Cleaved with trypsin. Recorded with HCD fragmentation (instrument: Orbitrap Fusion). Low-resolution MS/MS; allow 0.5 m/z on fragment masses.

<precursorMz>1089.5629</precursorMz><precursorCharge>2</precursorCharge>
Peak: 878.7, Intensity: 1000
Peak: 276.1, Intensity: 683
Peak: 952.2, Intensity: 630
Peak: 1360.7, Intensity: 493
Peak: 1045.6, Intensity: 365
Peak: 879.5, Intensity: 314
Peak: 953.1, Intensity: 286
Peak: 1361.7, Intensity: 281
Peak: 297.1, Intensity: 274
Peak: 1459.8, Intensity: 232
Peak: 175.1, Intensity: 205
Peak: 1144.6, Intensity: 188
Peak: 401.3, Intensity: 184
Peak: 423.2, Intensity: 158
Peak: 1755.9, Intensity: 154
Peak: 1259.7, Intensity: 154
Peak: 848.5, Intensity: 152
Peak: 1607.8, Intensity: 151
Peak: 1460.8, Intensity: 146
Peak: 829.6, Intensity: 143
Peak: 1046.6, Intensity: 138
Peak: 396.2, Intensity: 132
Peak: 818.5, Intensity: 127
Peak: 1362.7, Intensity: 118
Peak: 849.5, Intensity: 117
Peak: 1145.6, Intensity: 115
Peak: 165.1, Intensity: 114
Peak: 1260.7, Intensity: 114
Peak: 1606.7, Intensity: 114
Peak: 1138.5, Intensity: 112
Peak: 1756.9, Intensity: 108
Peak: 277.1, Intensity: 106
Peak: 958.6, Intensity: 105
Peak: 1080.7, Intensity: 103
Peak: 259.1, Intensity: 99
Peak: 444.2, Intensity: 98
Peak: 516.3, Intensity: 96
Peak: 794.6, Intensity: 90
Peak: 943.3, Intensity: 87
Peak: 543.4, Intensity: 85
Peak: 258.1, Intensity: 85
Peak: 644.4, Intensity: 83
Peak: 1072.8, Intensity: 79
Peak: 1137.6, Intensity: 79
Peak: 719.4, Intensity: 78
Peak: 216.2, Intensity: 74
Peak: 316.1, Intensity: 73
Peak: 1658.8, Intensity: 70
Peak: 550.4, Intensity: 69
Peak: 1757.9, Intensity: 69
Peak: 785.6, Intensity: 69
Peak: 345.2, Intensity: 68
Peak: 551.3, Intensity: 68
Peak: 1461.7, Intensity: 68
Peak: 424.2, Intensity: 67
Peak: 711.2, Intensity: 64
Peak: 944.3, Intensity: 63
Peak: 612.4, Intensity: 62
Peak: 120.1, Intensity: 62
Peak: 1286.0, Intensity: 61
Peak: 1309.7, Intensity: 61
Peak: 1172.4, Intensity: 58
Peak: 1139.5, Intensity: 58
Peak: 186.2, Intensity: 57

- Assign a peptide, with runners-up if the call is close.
  FQFPAQVTDVSENAKDLIR
Confidence in the match: 99%
Next best: none found

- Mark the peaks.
  878.7 (y16²⁺), 276.1 (b2), 952.2 (y17²⁺), 1360.7 (y12), 1045.6 (y9), 1361.7 (y12 iso1), 1459.8 (y13), 175.1 (y1), 1144.6 (y10), 401.3 (y3), 423.2 (b3), 1755.9 (y16), 1259.7 (y11), 1460.8 (y13 iso1), 829.6 (y7), 1046.6 (y9 iso1), 818.5 (b7), 1145.6 (y10 iso1), 1260.7 (y11 iso1), 1756.9 (y16 iso1), 958.6 (y8), 1080.7 (parent-H2O²⁺), 259.1 (b2-NH3), 516.3 (y4), 794.6 (y14²⁺), 258.1 (b2-H2O), 644.4 (y5), 719.4 (b6), 1658.8 (y15), 785.6 (y14-H2O²⁺)

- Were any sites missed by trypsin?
  Yes: after K15 (1 in all).

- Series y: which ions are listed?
  y1, y3, y4, y5, y7, y8, y9, y10, y11, y12, y13, y14, y15, y16 and y17.

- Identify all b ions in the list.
  b2, b3, b6 and b7.